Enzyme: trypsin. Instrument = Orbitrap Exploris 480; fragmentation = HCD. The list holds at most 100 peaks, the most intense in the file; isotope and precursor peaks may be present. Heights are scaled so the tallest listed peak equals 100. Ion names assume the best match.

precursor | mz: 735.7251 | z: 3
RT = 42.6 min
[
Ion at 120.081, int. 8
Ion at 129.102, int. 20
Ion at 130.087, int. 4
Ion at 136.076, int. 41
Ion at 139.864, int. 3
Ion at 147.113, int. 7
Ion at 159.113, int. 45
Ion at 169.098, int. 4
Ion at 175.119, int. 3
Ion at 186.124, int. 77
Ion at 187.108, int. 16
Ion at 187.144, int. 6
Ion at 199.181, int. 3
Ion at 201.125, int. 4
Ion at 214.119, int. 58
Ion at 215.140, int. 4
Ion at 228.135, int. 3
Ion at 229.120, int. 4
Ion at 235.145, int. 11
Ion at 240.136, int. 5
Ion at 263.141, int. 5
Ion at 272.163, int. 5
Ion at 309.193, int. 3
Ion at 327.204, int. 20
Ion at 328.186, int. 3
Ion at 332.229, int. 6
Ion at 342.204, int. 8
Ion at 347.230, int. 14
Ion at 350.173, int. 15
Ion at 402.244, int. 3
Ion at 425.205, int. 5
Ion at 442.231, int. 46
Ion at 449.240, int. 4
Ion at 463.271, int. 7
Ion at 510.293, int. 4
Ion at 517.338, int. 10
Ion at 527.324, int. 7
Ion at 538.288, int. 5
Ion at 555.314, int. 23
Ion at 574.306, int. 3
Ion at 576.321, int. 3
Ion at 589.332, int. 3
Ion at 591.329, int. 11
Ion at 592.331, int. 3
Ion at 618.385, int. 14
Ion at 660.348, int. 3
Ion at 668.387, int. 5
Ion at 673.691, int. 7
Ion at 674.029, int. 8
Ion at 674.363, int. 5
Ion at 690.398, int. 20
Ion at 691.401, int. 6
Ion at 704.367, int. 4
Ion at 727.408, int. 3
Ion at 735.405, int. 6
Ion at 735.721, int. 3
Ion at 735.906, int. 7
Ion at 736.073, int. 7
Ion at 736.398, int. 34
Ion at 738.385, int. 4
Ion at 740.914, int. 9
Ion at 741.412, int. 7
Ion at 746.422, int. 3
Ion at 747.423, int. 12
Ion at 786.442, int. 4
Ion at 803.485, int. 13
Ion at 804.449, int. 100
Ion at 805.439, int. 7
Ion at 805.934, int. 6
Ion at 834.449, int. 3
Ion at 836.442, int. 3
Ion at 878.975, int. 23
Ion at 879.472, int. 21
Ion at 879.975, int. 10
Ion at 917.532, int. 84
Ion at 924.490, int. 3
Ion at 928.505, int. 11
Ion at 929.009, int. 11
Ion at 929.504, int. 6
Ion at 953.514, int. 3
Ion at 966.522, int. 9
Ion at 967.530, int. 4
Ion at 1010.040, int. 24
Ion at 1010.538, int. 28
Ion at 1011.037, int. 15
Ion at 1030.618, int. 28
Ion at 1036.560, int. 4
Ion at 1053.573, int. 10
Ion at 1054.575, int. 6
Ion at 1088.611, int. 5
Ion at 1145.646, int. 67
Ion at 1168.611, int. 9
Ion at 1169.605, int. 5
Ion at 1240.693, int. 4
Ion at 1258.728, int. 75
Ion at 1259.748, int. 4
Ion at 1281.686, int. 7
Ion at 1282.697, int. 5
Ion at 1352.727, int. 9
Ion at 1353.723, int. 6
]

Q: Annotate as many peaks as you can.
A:
m/z 120.081: imm F
m/z 129.102: y1-H2O
m/z 130.087: y1-NH3
m/z 136.076: imm Y
m/z 147.113: y1
m/z 159.113: a2
m/z 169.098: b2-H2O
m/z 187.108: b2
m/z 332.229: y3
m/z 350.173: b3
m/z 402.244: y7²⁺
m/z 449.240: b4
m/z 463.271: y4
m/z 574.306: y5-NH3
m/z 591.329: y5
m/z 592.331: y5+i
m/z 673.691: y17³⁺
m/z 674.029: y17³⁺+i
m/z 674.363: y17³⁺+2i
m/z 690.398: y6
m/z 691.401: y6+i
m/z 740.914: y13²⁺
m/z 741.412: y13²⁺+i
m/z 786.442: y7-NH3
m/z 803.485: y7
m/z 805.439: y14²⁺
m/z 805.934: y14²⁺+i
m/z 878.975: y15²⁺
m/z 879.472: y15²⁺+i
m/z 879.975: y15²⁺+2i
m/z 924.490: b8
m/z 928.505: y16²⁺
m/z 929.009: y16²⁺+i
m/z 929.504: y16²⁺+2i
m/z 1010.040: y17²⁺
m/z 1010.538: y17²⁺+i
m/z 1011.037: y17²⁺+2i
m/z 1036.560: y9-NH3
m/z 1053.573: y9
m/z 1054.575: y9+i
m/z 1168.611: y10
m/z 1169.605: y10+i
m/z 1281.686: y11
m/z 1282.697: y11+i
m/z 1352.727: y12
m/z 1353.723: y12+i

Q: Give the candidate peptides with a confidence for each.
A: SVYVFEKALDSYLVQMGKK
Reliability: very high, 99%
Probably co-isolated: NVLDIIGETGISLK (2+), giving b2 214.119, b3 327.204, y3 347.230, b4 442.231, y5 517.338, b5 555.314, y6 618.385, y7 747.423, y8 804.449, y9 917.532, y10 1030.618, y11 1145.646, y12 1258.728